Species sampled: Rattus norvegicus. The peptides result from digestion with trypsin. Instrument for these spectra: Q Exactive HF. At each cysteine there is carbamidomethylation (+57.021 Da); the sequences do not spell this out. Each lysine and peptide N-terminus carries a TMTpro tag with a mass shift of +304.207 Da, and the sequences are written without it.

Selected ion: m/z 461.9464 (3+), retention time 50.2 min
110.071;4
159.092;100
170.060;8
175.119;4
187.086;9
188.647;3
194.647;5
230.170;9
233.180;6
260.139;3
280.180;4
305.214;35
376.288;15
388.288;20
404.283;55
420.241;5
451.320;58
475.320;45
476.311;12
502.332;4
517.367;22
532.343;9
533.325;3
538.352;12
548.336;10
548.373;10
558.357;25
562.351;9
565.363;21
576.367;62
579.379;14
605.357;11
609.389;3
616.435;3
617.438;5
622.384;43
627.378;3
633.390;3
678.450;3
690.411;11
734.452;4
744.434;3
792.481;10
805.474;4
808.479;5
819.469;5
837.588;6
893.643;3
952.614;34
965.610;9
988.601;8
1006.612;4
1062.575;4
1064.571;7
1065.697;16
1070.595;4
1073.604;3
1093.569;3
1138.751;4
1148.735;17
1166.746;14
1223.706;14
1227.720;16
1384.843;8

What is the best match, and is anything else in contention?
VATWGNK, confident, 99%

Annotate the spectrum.
451.32 is y1 +K | 565.36 is y2 +N | 622.38 is y3 +G | 404.28 is b1 +V | 475.32 is b2 +A | 576.37 is b3 +T | 819.47 is b5 +WG | 548.34 is y2-NH3 | 605.36 is y3-NH3 | 558.36 is b3-H2O | 744.43 is b4-H2O | 376.29 is a1 | 548.37 is a3 | 159.09 is imm. W | 305.21 is whole tag

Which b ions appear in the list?
b1, b2, b3 and b5.

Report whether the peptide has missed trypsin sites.
None present.

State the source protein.
Glutathione S-transferase Mu 4 (Gstm4, Q5BK56), residues 212 to 218 (not unique: other genes encoding it, 1).